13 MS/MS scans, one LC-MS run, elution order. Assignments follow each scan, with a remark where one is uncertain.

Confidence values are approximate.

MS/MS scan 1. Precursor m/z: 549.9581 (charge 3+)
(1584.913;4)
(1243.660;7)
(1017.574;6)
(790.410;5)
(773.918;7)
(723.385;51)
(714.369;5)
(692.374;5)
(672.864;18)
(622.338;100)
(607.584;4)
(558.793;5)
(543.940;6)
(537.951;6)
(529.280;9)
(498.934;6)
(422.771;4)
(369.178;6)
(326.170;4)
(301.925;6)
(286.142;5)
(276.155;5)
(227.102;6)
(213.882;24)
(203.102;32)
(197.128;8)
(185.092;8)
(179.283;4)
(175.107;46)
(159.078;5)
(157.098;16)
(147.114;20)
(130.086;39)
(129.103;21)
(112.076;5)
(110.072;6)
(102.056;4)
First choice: TTTTPEVKATRGEEK
Reliability: secure, 99%
Not ruled out: none in contention
What each peak is: 147.11 y1 | 276.16 y2 | 790.41 y7 | 1017.57 y9 | 672.86 y12^2 | 723.39 y13^2 | 773.92 y14^2 | 203.10 b2 | 1243.66 b12 | 622.34 b12^2 | 129.10 y1-18 | 130.09 y1-17 | 185.09 b2-18 | 286.14 b3-18 | 175.11 a2 | 227.10 internal-PE | 326.17 internal-PEV | 102.06 imm E

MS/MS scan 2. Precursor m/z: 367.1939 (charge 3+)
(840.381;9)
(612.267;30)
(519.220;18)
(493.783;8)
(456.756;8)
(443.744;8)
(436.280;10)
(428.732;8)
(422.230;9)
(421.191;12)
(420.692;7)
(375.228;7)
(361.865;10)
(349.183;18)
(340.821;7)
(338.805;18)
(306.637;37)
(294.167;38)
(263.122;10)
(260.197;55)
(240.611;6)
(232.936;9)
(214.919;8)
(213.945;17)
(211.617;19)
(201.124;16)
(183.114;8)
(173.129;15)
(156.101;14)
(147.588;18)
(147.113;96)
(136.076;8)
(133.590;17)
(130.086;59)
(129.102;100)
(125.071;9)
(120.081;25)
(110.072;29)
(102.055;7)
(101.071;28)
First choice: RHQCSIDLK
Reliability: secure, 99%
Not ruled out: none in contention
What each peak is: 147.11 y1 | 260.20 y2 | 375.23 y3 | 294.17 b2 | 147.59 b2^2 | 422.23 b3 | 211.62 b3^2 | 263.12 b4^2 | 612.27 b5 | 306.64 b5^2 | 840.38 b7 | 420.69 b7^2 | 129.10 y1-18 | 130.09 y1-17 | 173.13 internal-SI-28 | 183.11 internal-SI-18 | 201.12 internal-SI | 101.07 imm Q | 110.07 imm H

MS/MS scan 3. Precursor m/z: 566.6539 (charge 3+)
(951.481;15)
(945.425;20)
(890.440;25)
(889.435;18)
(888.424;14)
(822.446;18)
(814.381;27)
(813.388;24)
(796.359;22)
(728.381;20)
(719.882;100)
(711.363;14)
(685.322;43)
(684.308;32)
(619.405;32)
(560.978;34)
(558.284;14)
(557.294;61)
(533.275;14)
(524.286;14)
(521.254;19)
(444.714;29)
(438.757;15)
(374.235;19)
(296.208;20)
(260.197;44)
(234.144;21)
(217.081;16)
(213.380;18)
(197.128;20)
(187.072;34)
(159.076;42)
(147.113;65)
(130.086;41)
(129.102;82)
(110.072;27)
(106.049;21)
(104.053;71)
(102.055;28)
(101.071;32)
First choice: LVRLHQEYQRDLK
Reliability: probable, 90%
Not ruled out: none in contention
What each peak is: 147.11 y1 | 260.20 y2 | 822.45 y6 | 619.41 b5 | 374.24 b6^2 | 438.76 b7^2 | 719.88 b11^2 | 129.10 y1-18 | 130.09 y1-17 | 711.36 b11-17^2 | 560.98 p-17^3 | 101.07 imm Q | 102.06 imm E | 110.07 imm H

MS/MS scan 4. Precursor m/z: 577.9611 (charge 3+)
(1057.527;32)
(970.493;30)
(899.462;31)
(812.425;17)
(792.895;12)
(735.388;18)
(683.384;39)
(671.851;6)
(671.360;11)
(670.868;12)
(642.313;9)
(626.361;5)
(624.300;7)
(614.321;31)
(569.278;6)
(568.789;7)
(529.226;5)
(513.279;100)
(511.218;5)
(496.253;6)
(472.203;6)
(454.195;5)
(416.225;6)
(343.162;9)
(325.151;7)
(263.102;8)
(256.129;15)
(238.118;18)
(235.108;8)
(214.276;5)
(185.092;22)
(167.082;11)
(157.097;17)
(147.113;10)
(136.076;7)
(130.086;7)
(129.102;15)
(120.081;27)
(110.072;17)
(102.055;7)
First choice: FDELATENHCRRIK
Reliability: probable, 90%
Not ruled out: none in contention
What each peak is: 147.11 y1 | 614.32 y10^2 | 670.87 y11^2 | 735.39 y12^2 | 792.90 y13^2 | 263.10 b2 | 529.23 b9^2 | 129.10 y1-18 | 130.09 y1-17 | 235.11 a2 | 511.22 internal-NHCR | 102.06 imm E | 110.07 imm H | 120.08 imm F

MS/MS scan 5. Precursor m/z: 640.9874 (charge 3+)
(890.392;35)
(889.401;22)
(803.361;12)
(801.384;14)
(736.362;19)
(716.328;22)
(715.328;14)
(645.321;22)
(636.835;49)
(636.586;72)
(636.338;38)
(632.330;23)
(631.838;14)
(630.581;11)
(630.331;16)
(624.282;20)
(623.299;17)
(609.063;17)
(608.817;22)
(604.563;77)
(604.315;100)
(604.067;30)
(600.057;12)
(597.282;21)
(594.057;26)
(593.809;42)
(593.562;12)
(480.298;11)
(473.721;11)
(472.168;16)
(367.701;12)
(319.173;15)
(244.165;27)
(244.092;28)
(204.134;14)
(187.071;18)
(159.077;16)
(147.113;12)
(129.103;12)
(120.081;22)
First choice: TARNPPPLDANEPDNTAK
Reliability: uncertain, 60%
Not ruled out: none in contention
What each peak is: 147.11 y1 | 645.32 y6 | 319.17 b6^2 | 367.70 b7^2 | 129.10 y1-18

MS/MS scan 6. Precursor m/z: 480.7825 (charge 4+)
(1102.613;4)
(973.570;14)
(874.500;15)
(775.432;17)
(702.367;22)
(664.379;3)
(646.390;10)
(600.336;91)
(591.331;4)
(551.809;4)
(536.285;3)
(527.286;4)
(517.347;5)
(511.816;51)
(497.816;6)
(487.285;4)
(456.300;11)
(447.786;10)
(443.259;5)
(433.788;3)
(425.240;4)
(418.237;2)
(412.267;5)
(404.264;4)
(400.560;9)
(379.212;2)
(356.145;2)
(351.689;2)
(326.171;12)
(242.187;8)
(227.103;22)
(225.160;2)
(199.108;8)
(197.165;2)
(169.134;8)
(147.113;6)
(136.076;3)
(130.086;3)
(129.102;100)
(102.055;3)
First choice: RIRVGLQAQPVPEETVK
Reliability: probable, 90%
Not ruled out: none in contention
What each peak is: 147.11 y1 | 702.37 y6 | 351.69 y6^2 | 412.27 b7^2 | 447.79 b8^2 | 511.82 b9^2 | 129.10 y1-18 | 130.09 y1-17 | 326.17 internal-VPE | 356.15 internal-PEE | 102.06 imm E
Apparently also in the isolation window: LKPEVVEELTRK/3 at m/z 480.95, with 242.19 b2 | 404.26 y3 | 517.35 y4 | 646.39 y5 | 775.43 y6 | 874.50 y7 | 973.57 y8 | 1102.61 y9

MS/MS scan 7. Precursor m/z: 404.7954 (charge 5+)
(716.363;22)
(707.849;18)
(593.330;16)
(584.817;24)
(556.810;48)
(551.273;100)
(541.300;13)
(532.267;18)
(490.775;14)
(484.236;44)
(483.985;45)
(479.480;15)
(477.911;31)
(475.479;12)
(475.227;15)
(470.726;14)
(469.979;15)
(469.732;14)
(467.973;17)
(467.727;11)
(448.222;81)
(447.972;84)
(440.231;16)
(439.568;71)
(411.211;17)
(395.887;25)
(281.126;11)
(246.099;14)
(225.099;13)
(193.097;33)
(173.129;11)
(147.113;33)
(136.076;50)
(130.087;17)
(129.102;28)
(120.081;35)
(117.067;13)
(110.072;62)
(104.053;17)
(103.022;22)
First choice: SGSHGYDMSTFIRRYSR
Reliability: probable, 90%
Not ruled out: none in contention
What each peak is: 593.33 y9^2 | 395.89 y9^3 | 439.57 y10^3 | 716.36 y11^2 | 477.91 y11^3 | 532.27 y12^3 | 551.27 y13^3 | 490.78 y7-17^2 | 541.30 y8-17^2 | 584.82 y9-17^2 | 707.85 y11-17^2 | 117.07 a2 | 225.10 internal-SH | 104.05 imm M | 110.07 imm H | 120.08 imm F | 136.08 imm Y

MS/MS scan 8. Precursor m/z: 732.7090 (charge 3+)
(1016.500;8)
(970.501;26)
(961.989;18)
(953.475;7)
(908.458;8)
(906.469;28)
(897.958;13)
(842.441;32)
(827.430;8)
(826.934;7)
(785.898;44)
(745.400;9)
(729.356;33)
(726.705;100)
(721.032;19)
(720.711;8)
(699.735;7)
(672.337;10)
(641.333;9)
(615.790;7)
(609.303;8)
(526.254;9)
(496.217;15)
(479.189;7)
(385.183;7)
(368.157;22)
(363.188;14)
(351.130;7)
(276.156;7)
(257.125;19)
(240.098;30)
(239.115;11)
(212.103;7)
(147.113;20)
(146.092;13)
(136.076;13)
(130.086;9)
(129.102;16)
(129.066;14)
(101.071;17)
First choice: QQQQLLNLRQEQYYSEK
Reliability: secure, 99%
Not ruled out: none in contention
What each peak is: 147.11 y1 | 276.16 y2 | 363.19 y3 | 526.25 y4 | 615.79 y9^2 | 672.34 y10^2 | 729.36 y11^2 | 785.90 y12^2 | 842.44 y13^2 | 906.47 y14^2 | 970.50 y15^2 | 257.13 b2 | 385.18 b3 | 129.10 y1-18 | 130.09 y1-17 | 897.96 y14-17^2 | 961.99 y15-17^2 | 239.12 b2-18 | 240.10 b2-17 | 368.16 b3-17 | 496.22 b4-17 | 609.30 b5-17 | 745.40 b12-18^2 | 826.93 b13-18^2 | 827.43 b13-17^2 | 908.46 b14-18^2 | 1016.50 b16-18^2 | 101.07 a1 | 726.71 p-18^3 | 136.08 imm Y

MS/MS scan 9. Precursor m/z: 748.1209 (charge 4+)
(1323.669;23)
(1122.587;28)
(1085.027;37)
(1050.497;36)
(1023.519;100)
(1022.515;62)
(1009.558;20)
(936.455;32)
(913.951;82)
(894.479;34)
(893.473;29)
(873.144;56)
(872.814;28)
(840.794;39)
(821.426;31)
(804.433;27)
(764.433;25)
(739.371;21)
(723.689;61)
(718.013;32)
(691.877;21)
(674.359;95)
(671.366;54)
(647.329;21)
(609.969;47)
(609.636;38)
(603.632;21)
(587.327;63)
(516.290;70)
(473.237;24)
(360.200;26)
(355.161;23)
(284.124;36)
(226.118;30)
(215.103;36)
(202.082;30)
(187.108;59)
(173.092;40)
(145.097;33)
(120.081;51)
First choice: GGLDNARRLTGFHETSNINDFSAGVANR
Reliability: probable, 90%
Not ruled out: none in contention
What each peak is: 360.20 y3 | 516.29 y5 | 587.33 y6 | 674.36 y7 | 821.43 y8 | 936.46 y9 | 1050.50 y10 | 913.95 b17^2 | 609.64 b17^3 | 647.33 b18^3 | 1085.03 b20^2 | 723.69 b20^3 | 120.08 imm F | 609.97 b17^3 isotope

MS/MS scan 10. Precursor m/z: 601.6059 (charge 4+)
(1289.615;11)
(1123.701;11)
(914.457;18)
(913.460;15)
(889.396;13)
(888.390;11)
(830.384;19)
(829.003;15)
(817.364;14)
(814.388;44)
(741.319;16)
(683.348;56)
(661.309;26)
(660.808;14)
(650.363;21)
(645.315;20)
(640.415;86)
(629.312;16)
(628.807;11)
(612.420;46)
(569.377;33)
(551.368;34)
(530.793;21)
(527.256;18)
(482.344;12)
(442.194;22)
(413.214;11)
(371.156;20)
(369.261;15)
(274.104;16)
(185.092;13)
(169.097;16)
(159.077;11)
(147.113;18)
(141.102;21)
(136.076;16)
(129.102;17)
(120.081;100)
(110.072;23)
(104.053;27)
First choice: SAAHIGLPPVTVHPGQALQLRLK
Reliability: uncertain, 60%
Not ruled out: none in contention
What each peak is: 147.11 y1 | 1123.70 y10 | 829.00 y15^2 | 159.08 b2 | 650.36 b7 | 129.10 y1-18 | 640.42 y5-17 | 110.07 imm H

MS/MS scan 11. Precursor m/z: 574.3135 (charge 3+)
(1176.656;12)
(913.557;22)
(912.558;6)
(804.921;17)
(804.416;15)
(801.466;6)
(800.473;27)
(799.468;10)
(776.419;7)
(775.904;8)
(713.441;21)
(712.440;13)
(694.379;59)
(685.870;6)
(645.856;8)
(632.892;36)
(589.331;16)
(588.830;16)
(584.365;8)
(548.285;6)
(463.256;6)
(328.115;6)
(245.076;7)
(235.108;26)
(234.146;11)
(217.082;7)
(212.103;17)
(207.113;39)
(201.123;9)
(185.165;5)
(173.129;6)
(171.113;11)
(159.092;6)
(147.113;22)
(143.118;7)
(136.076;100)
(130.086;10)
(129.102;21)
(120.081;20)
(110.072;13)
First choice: LGYPNPYRLVWQSK
Reliability: secure, 99%
Not ruled out: none in contention
What each peak is: 147.11 y1 | 234.15 y2 | 548.29 y4 | 1176.66 y9 | 588.83 y9^2 | 645.86 y10^2 | 694.38 y11^2 | 463.26 y11^3 | 775.90 y12^2 | 804.42 y13^2 | 171.11 b2 | 129.10 y1-18 | 130.09 y1-17 | 685.87 y11-17^2 | 143.12 a2 | 212.10 internal-PN | 136.08 imm Y | 159.09 imm W | 589.33 y9^2 isotope | 804.92 y13^2 isotope

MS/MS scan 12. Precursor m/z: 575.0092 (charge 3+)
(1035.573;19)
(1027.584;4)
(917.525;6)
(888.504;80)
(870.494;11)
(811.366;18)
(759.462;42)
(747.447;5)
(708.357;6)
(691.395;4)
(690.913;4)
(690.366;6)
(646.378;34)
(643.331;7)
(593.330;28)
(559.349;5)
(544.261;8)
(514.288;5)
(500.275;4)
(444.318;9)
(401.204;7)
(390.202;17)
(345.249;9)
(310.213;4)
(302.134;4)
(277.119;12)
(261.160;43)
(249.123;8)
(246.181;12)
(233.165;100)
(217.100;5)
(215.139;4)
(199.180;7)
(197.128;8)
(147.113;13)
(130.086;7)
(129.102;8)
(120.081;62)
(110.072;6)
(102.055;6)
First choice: LLLDQLGGAELSPRIK
Reliability: uncertain, 60%
Not ruled out: none in contention
What each peak is: 147.11 y1 | 1027.58 y10 | 129.10 y1-18 | 130.09 y1-17 | 199.18 a2 | 102.06 imm E
Apparently also in the isolation window: LFEISDVVVK/2 at m/z 574.83, with 246.18 y2 | 261.16 b2 | 345.25 y3 | 390.20 b3 | 444.32 y4 | 559.35 y5 | 646.38 y6 | 759.46 y7 | 888.50 y8 | 1035.57 y9

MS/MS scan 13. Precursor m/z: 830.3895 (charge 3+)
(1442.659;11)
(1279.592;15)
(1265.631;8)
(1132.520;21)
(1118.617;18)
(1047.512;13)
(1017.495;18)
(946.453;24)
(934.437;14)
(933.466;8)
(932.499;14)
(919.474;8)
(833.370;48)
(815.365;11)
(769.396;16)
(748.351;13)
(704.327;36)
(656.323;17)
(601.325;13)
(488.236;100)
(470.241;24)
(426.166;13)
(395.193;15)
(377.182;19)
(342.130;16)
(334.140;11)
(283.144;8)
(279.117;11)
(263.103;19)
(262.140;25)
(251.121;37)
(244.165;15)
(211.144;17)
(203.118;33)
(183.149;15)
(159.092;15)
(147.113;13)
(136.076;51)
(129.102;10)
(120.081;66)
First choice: FMPIMQWLYFDALECLPEDK
Reliability: secure, 99%
Not ruled out: none in contention
What each peak is: 147.11 y1 | 262.14 y2 | 488.24 y4 | 601.33 y5 | 704.33 y6 | 833.37 y7 | 946.45 y8 | 1017.50 y9 | 1132.52 y10 | 1279.59 y11 | 1442.66 y12 | 279.12 b2 | 748.35 b6 | 934.44 b7 | 1047.51 b8 | 129.10 y1-18 | 815.37 y7-18 | 251.12 a2 | 183.15 internal-PI-28 | 211.14 internal-PI | 263.10 internal-FD | 334.14 internal-FDA | 342.13 internal-PED | 426.17 internal-YFD | 470.24 internal-PIMQ | 656.32 internal-PIMQW | 120.08 imm F | 136.08 imm Y | 159.09 imm W

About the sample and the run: Organism(s): Mus musculus. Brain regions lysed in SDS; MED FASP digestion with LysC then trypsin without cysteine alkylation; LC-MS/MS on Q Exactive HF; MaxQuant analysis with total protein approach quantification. Digestion of the proteins employed trypsin. Mass spectrometer: Q Exactive HF. Fragmentation method: HCD.